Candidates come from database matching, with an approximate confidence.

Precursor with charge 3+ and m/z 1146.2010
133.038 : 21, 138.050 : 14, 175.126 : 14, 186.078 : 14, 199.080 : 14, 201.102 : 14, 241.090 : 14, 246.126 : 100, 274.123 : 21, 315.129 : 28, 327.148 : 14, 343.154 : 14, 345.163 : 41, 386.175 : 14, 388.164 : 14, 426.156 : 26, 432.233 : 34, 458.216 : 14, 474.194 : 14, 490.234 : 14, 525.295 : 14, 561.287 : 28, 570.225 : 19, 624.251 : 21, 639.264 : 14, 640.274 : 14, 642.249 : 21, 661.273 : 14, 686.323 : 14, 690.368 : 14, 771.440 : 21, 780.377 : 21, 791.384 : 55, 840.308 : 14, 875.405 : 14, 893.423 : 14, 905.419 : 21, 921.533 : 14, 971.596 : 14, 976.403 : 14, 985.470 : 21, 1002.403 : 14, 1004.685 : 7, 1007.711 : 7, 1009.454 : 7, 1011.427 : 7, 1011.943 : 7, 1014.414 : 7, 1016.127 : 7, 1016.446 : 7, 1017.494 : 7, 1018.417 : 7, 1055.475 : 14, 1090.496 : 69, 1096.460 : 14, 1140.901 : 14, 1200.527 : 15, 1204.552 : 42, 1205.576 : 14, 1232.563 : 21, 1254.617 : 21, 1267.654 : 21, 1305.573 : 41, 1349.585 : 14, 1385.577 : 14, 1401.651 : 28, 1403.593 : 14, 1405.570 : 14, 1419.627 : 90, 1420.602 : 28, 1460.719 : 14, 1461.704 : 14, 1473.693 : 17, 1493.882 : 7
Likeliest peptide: C(+57.02)LAENAGDVAFVKDVTVLDNTNGQNTEEWAR
Estimated confidence: 90%
Modifications: carbamidomethylation on C1
Elemental formula: C145H226N42O53S
Precursor error: -5.5 ppm
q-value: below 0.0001
Precursor neutral mass: 3435.581 Da
Peak identities: a2 (246.126); b2 (274.123); internal AEN (315.129); b3-H2O (327.148); b3 (345.163); y3 (432.233); b4 (474.194); y4 (561.287); b5-H2O (570.225); b6-NH3 (642.249); y6 (791.384); y7 (905.419); y8-NH3 (1016.446); y9 (1090.496); y10 (1204.552); y11 (1305.573); y12 (1419.627); b14-NH3 (1473.693)

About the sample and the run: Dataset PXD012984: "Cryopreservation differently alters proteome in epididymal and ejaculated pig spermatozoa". The sample was taken from Sus scrofa domesticus. Experimental condition: material: spermatozoa. Protease used: trypsin. Instrument of acquisition: TripleTOF 5600.